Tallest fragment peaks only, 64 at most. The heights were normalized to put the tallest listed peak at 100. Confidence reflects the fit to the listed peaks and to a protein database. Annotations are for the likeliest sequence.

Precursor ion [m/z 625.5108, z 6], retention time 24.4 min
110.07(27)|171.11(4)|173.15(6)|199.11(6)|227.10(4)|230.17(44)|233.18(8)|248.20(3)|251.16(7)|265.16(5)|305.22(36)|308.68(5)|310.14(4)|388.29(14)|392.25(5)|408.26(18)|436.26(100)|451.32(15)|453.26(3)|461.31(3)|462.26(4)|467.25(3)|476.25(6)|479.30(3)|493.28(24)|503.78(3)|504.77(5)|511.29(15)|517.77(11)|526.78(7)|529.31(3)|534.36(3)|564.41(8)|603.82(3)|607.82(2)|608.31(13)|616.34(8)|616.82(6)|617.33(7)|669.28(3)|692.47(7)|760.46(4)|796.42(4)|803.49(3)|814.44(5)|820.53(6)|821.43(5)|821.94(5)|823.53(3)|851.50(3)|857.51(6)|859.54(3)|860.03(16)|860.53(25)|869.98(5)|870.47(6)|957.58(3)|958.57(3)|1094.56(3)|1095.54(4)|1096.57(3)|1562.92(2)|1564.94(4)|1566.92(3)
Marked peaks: 451.32 (y1) | 564.41 (y2) | 692.47 (y3) | 820.53 (y4) | 957.58 (y5) | 479.30 (y5++) | 869.98 (y12++) | 392.25 (b1) | 529.31 (b2) | 265.16 (b2++) | 616.34 (b3) | 308.68 (b3++) | 814.44 (b5) | 476.25 (b6++) | 526.78 (b7++) | 803.49 (y4-NH3) | 511.29 (b2-H2O) | 796.42 (b5-H2O) | 467.25 (b6-H2O++) | 517.77 (b7-H2O++) | 616.82 (b9-H2O++) | 669.28 (PPTEDE internal) | 760.46 (PETK(+304.21) internal) | 857.51 (PETK(+304.21)P internal) | 110.07 (immonium H) | 305.22 (cleaved tag) | 617.33 (b9-H2O++ 13C) | 870.47 (y12++ 13C)
Proposed peptides:
#1 (+304.21)-SHSPTHTPTPETK(+304.21)PPTEDELHQQIK(+304.21) [99%]
PTMs: a TMTpro tag on the N-terminus, a TMTpro tag on K13 and a TMTpro tag on K25; Monoisotopic mass: 3747.0049 Da; Bonds covered: 12 of 24; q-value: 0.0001; Precursor neutral mass: 3747.021 Da; Order taken from the database: P4-T5, P8-K13, P14-L20

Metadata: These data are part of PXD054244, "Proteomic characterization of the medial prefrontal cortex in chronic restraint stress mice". organism=Mus musculus. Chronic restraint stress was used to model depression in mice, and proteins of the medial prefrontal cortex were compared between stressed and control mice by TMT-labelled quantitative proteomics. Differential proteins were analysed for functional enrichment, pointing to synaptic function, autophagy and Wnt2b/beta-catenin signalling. Experimental condition: material: medial prefrontal cortex. The enzyme used for digestion was trypsin. Instrument: Orbitrap Fusion Lumos.